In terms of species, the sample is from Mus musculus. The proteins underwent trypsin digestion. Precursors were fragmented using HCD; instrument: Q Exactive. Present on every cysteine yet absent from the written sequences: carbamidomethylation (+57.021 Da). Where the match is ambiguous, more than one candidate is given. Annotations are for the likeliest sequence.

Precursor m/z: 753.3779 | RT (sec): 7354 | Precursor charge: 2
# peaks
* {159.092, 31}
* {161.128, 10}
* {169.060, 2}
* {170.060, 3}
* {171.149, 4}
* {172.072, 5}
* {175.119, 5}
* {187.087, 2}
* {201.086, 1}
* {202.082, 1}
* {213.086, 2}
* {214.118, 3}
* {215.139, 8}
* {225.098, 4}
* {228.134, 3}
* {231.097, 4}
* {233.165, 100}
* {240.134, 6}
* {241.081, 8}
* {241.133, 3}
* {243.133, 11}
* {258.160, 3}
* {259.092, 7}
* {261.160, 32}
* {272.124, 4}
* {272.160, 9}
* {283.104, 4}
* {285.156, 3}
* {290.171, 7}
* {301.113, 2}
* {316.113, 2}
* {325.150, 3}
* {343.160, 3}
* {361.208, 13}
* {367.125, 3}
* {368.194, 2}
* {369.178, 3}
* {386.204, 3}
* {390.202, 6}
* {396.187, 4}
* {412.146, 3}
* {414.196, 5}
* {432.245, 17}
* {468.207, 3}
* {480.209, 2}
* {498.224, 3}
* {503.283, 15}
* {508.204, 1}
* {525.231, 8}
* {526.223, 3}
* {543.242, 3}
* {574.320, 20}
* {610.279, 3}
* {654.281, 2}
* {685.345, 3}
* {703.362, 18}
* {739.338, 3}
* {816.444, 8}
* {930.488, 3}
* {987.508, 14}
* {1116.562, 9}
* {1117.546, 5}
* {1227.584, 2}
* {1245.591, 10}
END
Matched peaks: 161.128 [y1], 290.171 [y2], 361.208 [y3], 432.245 [y4], 503.283 [y5], 574.320 [y6], 703.362 [y7], 816.444 [y8], 930.488 [y9], 987.508 [y10], 1116.562 [y11], 1245.591 [y12], 261.160 [b2], 390.202 [b3], 272.160 [y2-H2O], 685.345 [y7-H2O], 1227.584 [y12-H2O], 233.165 [a2], 172.072 [internal GN], 201.086 [internal EA], 214.118 [internal AAA], 215.139 [internal LE-CO], 228.134 [internal NL], 231.097 [internal EE-CO], 241.081 [internal EE-H2O], 243.133 [internal LE], 259.092 [internal EE], 272.124 [internal EAA], 283.104 [internal EGN-H2O], 285.156 [internal GNL], 301.113 [internal EGN], 316.113 [internal EEG], 343.160 [internal EAAA], 414.196 [internal EGNL]
Possible identities: {"FLEEGNLEAAAAEK[Methyl]": "50%", "FLEEGNLEAAAAE[Methyl]K": "40%"}
These differ only in where the modification sits.
Source protein: Oxysterol-binding protein-related protein 6 (Osbpl6, Q8BXR9) | Observed mass: 1504.741 Da